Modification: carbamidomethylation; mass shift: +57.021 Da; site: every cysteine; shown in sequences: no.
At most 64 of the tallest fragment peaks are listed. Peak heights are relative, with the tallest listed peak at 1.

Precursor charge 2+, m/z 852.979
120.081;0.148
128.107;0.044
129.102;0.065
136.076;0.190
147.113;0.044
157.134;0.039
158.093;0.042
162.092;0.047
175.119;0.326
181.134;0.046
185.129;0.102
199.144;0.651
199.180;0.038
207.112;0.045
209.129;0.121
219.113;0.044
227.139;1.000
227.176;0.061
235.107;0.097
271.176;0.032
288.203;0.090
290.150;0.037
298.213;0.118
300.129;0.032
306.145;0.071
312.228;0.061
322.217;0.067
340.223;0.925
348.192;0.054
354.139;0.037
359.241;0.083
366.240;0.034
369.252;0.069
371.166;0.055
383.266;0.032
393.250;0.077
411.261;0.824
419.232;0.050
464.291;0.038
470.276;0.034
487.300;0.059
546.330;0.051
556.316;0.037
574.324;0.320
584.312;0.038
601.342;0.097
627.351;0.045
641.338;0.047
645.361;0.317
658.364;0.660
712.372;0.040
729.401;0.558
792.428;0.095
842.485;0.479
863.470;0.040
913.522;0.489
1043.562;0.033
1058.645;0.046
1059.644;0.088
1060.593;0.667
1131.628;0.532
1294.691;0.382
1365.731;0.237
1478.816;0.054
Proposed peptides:
- [+42.0106]-ALLAYAFALAGNQALR (likely)
Precursor neutral mass: 1703.943 Da
Fragment annotation: y1 (175.119), y2 (288.203), y3 (359.241), y4 (487.300), y5 (601.342), y6 (658.364), y7 (729.401), y8 (842.485), y9 (913.522), y10 (1060.593), y11 (1131.628), y12 (1294.691), y13 (1365.731), y14 (1478.816), b2 (227.139), b3 (340.223), b4 (411.261), b5 (574.324), b6 (645.361), b7 (792.428), b8 (863.470), y1-NH3 (158.093), y2-NH3 (271.176), y4-NH3 (470.276), y5-NH3 (584.312), y6-NH3 (641.338), y7-NH3 (712.372), y10-NH3 (1043.562), b2-H2O (209.129), b3-H2O (322.217), b4-H2O (393.250), b5-H2O (556.316), b6-H2O (627.351), a2 (199.144), a3 (312.228), a4 (383.266), a5 (546.330), int(LA-CO) (157.134), int(LA) (185.129), int(LL-CO) (199.180), int(AY-CO) (207.112), int(AF) (219.113), int(LL) (227.176), int(AY) (235.107), int(AFA) (290.150), int(LLA) (298.213), int(GNQ) (300.129), int(AYA) (306.145), int(LAY) (348.192), int(AGNQ) (371.166), int(LAYA) (419.232), Imm-F (120.081), Imm-Y (136.076)

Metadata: Protein cleavage by trypsin. Tandem mass spectra were obtained on Q Exactive by means of HCD fragmentation.